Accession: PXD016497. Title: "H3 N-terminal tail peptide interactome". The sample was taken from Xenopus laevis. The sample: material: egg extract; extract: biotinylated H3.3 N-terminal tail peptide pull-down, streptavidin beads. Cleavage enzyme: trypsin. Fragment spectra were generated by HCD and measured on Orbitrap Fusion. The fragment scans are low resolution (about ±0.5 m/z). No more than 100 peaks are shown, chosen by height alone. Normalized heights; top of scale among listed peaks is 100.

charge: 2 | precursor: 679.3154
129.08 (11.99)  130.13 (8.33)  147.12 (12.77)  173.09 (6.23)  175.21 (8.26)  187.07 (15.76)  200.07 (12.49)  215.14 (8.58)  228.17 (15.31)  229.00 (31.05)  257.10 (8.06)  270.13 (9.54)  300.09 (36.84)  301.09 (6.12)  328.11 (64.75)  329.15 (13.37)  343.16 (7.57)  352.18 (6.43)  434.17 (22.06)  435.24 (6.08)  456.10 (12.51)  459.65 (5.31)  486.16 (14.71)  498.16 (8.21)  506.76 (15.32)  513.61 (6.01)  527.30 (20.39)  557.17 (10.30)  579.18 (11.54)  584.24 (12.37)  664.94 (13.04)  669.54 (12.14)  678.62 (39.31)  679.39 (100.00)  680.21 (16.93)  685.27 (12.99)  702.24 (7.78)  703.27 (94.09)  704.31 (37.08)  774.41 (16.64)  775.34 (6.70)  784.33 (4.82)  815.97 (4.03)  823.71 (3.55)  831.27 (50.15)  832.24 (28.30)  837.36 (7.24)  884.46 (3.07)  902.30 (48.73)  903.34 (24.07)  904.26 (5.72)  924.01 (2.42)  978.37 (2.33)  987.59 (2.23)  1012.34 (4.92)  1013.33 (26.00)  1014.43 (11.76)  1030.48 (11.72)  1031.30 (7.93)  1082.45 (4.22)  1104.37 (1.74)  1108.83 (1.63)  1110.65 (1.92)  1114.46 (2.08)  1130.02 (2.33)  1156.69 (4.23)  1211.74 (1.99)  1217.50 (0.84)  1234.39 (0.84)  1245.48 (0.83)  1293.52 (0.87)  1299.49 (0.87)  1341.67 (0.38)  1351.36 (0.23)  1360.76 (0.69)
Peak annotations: 129.08 (y_1-H2O), 147.12 (y_1), 200.07 (y_2-H2O), 229.00 (b_2), 300.09 (a_3), 328.11 (b_3), 343.16 (y_7-H2O 2+), 352.18 (y_7 2+), 434.17 (y_4), 435.24 (y_4 iso1), 456.10 (b_4), 506.76 (y_11-H2O 2+), 527.30 (b_5), 584.24 (b_6), 685.27 (y_7-H2O), 703.27 (y_7), 704.31 (y_7 iso1), 774.41 (y_8), 775.34 (y_8 iso1), 831.27 (y_9), 832.24 (y_9 iso1), 884.46 (y_10-H2O), 902.30 (y_10), 903.34 (y_10 iso1), 1012.34 (y_11-H2O), 1013.33 (y_11-NH3), 1014.43 (y_11-NH3 iso1), 1030.48 (y_11), 1031.30 (y_11 iso1)
Candidates, best first:
#1 [+42.0106]-ADVQAGAPGDSEAK (confident, 99%)
Theoretical neutral mass: 1356.6157 Da
Error: +0.4 ppm
Share of listed intensity explained: 62%
Cleavages seen: 8 of 13
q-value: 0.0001
Protein's organism: Xenopus laevis
Residues whose order the peaks leave open: A1-D2, P8-D10, S11-A13